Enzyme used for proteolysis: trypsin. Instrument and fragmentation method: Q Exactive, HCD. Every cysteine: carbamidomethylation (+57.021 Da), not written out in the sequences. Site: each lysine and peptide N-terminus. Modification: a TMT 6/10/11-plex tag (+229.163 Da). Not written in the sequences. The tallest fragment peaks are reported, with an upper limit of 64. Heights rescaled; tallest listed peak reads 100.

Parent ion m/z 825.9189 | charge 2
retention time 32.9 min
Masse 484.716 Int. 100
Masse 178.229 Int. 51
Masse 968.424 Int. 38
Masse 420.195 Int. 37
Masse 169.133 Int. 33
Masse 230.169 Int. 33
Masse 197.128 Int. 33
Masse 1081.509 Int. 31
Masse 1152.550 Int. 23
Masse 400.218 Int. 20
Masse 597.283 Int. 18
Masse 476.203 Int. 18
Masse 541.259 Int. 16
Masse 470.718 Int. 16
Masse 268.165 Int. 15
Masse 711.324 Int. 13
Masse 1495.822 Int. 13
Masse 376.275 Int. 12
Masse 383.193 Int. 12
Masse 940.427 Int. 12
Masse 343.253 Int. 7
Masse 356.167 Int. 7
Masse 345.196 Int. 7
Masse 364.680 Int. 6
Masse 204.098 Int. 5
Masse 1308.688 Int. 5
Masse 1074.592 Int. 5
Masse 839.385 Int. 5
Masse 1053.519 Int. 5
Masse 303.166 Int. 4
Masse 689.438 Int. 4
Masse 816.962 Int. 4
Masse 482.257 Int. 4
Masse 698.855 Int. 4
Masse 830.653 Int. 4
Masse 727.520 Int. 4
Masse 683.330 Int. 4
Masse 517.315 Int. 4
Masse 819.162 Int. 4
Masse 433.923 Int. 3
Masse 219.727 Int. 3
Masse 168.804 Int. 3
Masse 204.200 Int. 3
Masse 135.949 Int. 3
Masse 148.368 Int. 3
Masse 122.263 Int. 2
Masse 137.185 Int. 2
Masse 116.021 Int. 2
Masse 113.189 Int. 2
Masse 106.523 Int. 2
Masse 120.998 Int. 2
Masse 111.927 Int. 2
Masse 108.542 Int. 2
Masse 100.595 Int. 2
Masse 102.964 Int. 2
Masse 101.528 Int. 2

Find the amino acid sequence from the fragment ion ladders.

Precursor m/z 825.9189, charge 2+, neutral mass 1649.823 Da.

y series, C-terminal residue first, counted from water plus a proton (19.018):
y2 204.098: +185.080 = perhaps A + N, or G + Q (order unknown)
y3 303.166: +99.068 = V
y4 400.218: +97.052 = P
Last y -> MH+ (whole peptide): 1250.61 = an unassigned stretch

With a proton (1.007) as the starting point, the b ladder from the N-terminus reads:
b1 345.196: +344.189 = D with the terminal +229.16
b2 482.257: +137.061 = H
b3 597.283: +115.026 = D
b4 711.324: +114.041 = N
b5 839.385: +128.061 = Q
b6 968.424: +129.039 = E
b7 1081.509: +113.085 = L/I
b8 1152.550: +71.041 = A

From b 1152.550, y 400.218 and the neutral mass: 99.07 = V

The steps fix DHDNQELAVPV<gap 185.080>, where a mass stands for residues that they leave open. Each L may be isoleucine.

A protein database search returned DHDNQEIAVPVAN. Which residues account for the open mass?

- AN: calculated 185.080, observed 185.080
Total: 1649.821 Da calculated, 1649.823 Da from the precursor.

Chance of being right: 99%
What each peak is: int(VP-CO) = 169.133, int(VP) = 197.128, y2 = 204.098, tag ion = 230.169, int(AVP) = 268.165, y3 = 303.166, b1 = 345.196, y4-NH3 = 383.193, y4 = 400.218, b6-NH3(2+) = 476.203, b2 = 482.257, b6(2+) = 484.716, b7(2+) = 541.259, b3 = 597.283, a4 = 683.330, b4 = 711.324, b5 = 839.385, a6 = 940.427, b6 = 968.424, a7 = 1053.519, b7 = 1081.509, b8 = 1152.550